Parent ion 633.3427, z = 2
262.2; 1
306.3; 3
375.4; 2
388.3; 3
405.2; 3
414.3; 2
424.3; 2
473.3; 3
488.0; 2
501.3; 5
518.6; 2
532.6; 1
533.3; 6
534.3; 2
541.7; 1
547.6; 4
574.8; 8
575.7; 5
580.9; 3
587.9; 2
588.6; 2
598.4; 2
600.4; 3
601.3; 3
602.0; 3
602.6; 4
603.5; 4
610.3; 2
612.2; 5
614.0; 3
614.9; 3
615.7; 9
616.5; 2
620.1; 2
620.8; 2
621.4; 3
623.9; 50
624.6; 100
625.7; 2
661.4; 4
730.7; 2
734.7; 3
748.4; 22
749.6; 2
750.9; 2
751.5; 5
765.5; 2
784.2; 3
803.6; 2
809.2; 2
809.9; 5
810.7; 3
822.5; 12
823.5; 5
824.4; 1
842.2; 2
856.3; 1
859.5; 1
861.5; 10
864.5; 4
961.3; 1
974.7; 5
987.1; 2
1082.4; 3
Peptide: QYIISQSALDK
ID confidence: 0.99
Chemical formula: C56H92N14O19; Theoretical neutral mass: 1264.6663 Da; Precursor mass error: +3.6 ppm; Explained intensity: 45%; Observed mass: 1264.671 Da
Assigned peaks:
- 262.2: y2
- 375.4: y3
- 533.3: y5
- 661.4: y6
- 748.4: y7
- 861.5: y8
- 974.7: y9
- 488.0: y9(2+)
- 405.2: b3
- 388.3: b3-NH3
- 501.3: b4-NH3
- 624.6: precursor-H2O(2+)
- 534.3: y5 isotope
- 749.6: y7 isotope

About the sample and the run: The study's record names Bathymodiolus thermophilus and Bathymodiolus azoricus. Recorded for this sample: material: gill tissue. Peptides were produced with trypsin as the protease. Low-resolution MS/MS; allow 0.5 m/z on fragment masses.